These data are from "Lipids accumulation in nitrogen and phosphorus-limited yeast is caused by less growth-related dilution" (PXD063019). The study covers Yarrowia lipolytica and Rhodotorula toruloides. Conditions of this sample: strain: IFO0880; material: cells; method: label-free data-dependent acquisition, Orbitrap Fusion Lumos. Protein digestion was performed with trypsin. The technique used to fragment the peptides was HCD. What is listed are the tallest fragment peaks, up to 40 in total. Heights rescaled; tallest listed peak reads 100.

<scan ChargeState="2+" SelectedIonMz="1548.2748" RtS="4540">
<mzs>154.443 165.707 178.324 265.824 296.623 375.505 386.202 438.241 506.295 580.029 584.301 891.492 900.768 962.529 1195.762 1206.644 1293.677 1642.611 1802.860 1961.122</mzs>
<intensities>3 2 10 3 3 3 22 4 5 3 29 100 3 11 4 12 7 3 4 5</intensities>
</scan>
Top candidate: EAQPSPANVSHASSPTAAVSPFAPPIPTPAAQ (confidence 60%)
Neutral mass: 3094.535 Da
Labelled peaks:
- 386.202: y_4
- 584.301: y_6
- 891.492: y_9
- 962.529: y_10
- 1206.644: y_12
- 1293.677: y_13
- 1802.860: b_19
- 506.295: int PPIPT